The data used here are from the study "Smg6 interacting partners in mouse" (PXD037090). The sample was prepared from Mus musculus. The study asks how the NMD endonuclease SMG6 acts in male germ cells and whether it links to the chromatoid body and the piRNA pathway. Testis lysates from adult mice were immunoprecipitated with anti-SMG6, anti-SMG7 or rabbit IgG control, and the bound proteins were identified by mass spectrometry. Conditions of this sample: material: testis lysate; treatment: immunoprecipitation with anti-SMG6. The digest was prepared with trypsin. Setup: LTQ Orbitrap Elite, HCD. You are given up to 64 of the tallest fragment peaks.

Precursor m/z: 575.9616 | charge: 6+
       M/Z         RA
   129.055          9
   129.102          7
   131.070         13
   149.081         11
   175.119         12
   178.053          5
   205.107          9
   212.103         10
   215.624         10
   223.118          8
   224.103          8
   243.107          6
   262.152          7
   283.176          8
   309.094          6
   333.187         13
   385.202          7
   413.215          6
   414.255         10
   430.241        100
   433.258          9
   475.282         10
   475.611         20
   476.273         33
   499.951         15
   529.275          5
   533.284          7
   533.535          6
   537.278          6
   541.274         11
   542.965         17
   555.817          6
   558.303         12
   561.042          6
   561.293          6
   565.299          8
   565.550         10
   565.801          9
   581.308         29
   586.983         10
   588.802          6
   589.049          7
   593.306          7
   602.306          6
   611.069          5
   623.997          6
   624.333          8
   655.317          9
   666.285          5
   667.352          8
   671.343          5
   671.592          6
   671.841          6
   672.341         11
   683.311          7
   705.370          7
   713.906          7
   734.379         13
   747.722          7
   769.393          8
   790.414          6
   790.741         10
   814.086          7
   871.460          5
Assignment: RGPARPRPAPAIGEAEDKENQQAANGPNQPSAR
Reliability: confident, 99%
Modified residues: none
Calculated monoisotopic mass: 3449.7261 Da
Precursor mass error: -0.0 ppm
Matched intensity: 56%
Backbone bonds with an ion: 15 of 32
Organism: Mus musculus
Residues the ladder does not order: R1-I12, K18-Q21, A24-G26, S31-A32
Identified fragments: 175.119 is y1; 212.103 is internal-PN; 215.624 is y4++; 243.107 is internal-NQ; 333.187 is y3; 385.202 is y7++; 413.215 is y4-NH3; 414.255 is b12+++; 430.241 is y4; 433.258 is b13+++; 476.273 is b14+++; 499.951 is b15+++; 541.274 is y5-NH3; 542.965 is b16+++; 555.817 is b11-NH3++; 558.303 is y5; 581.308 is b17+++; 655.317 is y6-NH3; 672.341 is y6; 713.906 is b14++; 747.722 is b21+++; 769.393 is y7; 790.414 is b22+++; 790.741 is b22+++ 13C; 814.086 is b23+++; 871.460 is b17++